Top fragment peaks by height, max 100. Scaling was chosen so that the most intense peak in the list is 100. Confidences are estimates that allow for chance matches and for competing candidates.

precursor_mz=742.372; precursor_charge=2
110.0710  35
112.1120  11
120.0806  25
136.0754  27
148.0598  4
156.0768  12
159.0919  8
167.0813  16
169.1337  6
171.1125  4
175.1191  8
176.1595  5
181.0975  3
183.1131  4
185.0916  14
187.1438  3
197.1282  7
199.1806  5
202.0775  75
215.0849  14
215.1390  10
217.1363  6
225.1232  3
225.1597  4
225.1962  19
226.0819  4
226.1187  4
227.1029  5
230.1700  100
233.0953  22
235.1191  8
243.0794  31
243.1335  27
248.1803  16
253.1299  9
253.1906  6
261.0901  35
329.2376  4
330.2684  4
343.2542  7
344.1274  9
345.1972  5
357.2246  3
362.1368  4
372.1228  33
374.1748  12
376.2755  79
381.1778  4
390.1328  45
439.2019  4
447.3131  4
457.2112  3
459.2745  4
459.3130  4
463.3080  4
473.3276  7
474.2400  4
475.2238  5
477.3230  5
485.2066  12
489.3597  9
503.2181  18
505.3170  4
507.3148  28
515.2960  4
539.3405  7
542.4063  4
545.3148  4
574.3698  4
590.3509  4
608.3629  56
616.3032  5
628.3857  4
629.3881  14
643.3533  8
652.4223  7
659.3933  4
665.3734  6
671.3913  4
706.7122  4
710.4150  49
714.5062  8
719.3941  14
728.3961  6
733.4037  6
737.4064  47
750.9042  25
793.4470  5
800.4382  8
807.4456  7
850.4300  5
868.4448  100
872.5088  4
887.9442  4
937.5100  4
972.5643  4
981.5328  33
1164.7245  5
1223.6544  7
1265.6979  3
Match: EMELIMETMK[TMT6plex] (good, 95%)
Modifications: a TMT 6/10/11-plex tag on K10
Elemental formula: C60[13C]4H111N12[15N]O20S3
Calculated monoisotopic mass: 1482.7335 Da
Share of listed intensity explained: 52%
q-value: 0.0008
Neutral mass: 1482.729 Da
Order not shown by the fragments: E1-M2
Annotation: int. EL-CO at 215.1390; int. EL-H2O at 225.1232; intact tag at 230.1700; a2 at 233.0953; b2-H2O at 243.0794; int. EL at 243.1335; b2 at 261.0901; a3 at 362.1368; b3-H2O at 372.1228; int. MEL at 374.1748; y1 at 376.2755; b3 at 390.1328; a4 at 475.2238; b4-H2O at 485.2066; b4 at 503.2181; y2 at 507.3148; y3-H2O at 590.3509; y3 at 608.3629; b5 at 616.3032; y4-H2O at 719.3941; y4 at 737.4064; y5-H2O at 850.4300; y5 at 868.4448; y6 at 981.5328; y8 at 1223.6544

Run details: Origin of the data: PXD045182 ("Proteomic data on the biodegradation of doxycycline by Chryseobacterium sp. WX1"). The sample is from Chryseobacterium sp. P567. Experimental condition: strain: WX1; material: cells; time: 24 h; medium: doxycycline degradation medium. Protease: trypsin. Fragment spectra were generated by HCD and measured on Orbitrap Exploris 480.